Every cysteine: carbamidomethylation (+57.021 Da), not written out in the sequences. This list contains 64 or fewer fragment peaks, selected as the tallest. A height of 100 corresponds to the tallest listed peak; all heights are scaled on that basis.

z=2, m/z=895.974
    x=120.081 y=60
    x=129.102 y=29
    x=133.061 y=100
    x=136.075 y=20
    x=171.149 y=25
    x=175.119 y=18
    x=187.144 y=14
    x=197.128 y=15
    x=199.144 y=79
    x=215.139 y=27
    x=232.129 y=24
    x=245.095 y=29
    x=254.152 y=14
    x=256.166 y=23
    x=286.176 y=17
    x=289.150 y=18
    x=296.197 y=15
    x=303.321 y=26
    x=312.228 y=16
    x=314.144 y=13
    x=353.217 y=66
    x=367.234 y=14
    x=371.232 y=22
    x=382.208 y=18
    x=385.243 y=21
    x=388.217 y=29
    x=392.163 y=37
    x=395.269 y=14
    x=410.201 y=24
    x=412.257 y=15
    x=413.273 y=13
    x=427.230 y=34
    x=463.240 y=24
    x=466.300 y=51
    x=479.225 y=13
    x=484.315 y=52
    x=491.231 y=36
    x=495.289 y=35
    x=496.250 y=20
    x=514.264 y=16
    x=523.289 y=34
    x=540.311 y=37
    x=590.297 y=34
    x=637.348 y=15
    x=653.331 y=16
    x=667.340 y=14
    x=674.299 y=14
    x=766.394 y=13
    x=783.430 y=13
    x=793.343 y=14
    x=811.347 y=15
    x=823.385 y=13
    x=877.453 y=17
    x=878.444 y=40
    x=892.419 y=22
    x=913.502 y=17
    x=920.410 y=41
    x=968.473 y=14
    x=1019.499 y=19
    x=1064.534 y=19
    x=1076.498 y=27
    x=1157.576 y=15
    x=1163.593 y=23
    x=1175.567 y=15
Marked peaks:
133.061,y1
232.129,y2
289.150,y3
388.217,y4
878.444,y8
199.144,b2
312.228,b3
413.273,b4
484.315,b5
913.502,b10
1157.576,b12
395.269,b4-H2O
466.300,b5-H2O
171.149,a2
256.166,internal VVG
286.176,internal ITA
385.243,internal VITA
392.163,internal PM[+15.9949]F
491.231,internal PM[+15.9949]FV
590.297,internal PM[+15.9949]FVV
120.081,immonium F
Plausible peptides:
* VVITAPSSSAPM[+15.9949]FVVGVN (almost certain)
Mods: oxidation on M12; Formula: C80H131N19O25S; Monoisotopic mass: 1789.9284 Da; Bond coverage: 10 of 17; Neutral mass: 1789.933 Da; Specificity: one end was not made by the enzyme; Stretches of unproven order: P6-A10, P11-M12, F13-V14

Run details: Proteolytic enzyme: trypsin. The technique used to fragment the peptides was HCD.